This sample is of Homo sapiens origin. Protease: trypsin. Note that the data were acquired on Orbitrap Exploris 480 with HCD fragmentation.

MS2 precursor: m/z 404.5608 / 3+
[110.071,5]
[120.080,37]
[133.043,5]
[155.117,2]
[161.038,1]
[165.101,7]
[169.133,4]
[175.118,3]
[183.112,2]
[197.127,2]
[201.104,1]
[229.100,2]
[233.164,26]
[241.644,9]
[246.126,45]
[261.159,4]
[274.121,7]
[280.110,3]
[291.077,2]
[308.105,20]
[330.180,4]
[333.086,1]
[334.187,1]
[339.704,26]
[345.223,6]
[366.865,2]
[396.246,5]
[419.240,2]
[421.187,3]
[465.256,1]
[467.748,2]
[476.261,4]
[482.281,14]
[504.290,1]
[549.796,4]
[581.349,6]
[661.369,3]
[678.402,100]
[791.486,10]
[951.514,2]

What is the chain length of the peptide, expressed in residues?
The peptide is 10 residues long.

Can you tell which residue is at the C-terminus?
R, that is, arginine.

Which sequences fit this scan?
- LFC[Carbamidomethyl]IPVHGIR (0.99)

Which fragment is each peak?
110.07: Imm-H
120.08: Imm-F
133.04: Imm-C(cam)
169.13: internal-PV-CO
175.12: y1
197.13: internal-PV
233.16: a2
241.64: y4^2
246.13: internal-C[Carbamidomethyl]I-CO
261.16: b2
274.12: internal-C[Carbamidomethyl]I
280.11: internal-FC[Carbamidomethyl]-CO
308.11: internal-FC[Carbamidomethyl]
334.19: internal-PVH
339.70: y6^2
345.22: y3
366.87: y9^3
396.25: y7^2
421.19: b3
465.26: y4-NH3
467.75: y8-NH3^2
476.26: y8^2
482.28: y4
504.29: internal-PVHGI
549.80: y9^2
581.35: y5
661.37: y6-NH3
678.40: y6
791.49: y7
951.51: y8